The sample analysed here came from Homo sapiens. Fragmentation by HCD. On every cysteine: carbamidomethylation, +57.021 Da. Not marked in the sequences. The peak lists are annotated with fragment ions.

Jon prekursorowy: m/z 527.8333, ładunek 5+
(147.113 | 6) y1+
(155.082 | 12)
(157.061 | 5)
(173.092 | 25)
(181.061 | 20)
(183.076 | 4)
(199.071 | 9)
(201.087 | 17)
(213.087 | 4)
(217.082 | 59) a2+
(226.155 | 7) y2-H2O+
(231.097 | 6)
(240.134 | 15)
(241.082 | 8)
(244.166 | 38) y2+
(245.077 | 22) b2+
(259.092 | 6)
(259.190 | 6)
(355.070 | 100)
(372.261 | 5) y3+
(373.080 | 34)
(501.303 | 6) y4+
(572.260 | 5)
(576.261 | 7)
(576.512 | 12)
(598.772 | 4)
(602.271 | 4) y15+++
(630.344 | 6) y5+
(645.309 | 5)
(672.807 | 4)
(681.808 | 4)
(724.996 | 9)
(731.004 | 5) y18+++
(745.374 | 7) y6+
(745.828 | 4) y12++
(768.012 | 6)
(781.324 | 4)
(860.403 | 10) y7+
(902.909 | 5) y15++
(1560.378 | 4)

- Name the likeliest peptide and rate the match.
  DEAEEEKGEKEEEDKDDEEKPK
Est. probability: 99%

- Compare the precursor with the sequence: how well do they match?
  We calculate m/z 527.8334, so the error is -0.1 ppm.

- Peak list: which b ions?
  b2.

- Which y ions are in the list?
  y1, y2, y3, y4, y5, y6, y7, y12, y15 and y18.